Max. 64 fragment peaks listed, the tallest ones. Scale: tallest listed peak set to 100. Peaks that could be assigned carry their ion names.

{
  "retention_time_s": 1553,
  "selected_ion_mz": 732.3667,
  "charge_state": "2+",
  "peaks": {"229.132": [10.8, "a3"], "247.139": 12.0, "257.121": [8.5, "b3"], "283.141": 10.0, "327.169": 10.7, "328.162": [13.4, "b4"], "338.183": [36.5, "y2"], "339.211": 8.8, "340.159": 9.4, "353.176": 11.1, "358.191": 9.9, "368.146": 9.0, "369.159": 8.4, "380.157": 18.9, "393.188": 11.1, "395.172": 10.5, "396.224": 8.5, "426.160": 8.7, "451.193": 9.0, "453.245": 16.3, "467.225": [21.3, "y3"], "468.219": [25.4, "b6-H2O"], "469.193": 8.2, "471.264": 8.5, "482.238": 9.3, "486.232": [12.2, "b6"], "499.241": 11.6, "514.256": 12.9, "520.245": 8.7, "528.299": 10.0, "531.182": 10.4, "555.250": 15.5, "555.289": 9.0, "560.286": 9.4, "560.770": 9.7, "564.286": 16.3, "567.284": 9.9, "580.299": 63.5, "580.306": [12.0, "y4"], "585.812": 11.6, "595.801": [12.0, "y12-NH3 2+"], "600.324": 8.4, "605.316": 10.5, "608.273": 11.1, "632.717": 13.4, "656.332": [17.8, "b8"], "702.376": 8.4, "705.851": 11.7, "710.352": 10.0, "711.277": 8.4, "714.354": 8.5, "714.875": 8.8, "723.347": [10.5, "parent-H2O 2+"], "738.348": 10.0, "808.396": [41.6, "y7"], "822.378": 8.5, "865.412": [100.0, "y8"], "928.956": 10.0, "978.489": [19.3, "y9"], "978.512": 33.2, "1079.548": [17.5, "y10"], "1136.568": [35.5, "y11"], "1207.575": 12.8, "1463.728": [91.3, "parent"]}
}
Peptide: AGQAGTIGGGNLEYR
Certainty: very high
Modified residues: none | Molecular formula: C61H98N20O22 | Calculated monoisotopic mass: 1462.7165 Da | Error: +1.6 ppm | Bond coverage: 9 of 14 | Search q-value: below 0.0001 | Precursor neutral mass: 1462.719 Da

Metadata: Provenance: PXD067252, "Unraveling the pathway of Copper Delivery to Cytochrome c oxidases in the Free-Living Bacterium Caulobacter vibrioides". The analysed material came from Caulobacter vibrioides NA1000. Experimental condition: strain: NA1000; material: whole cells. Digestion of the proteins employed trypsin. The instrument was timsTOF Pro.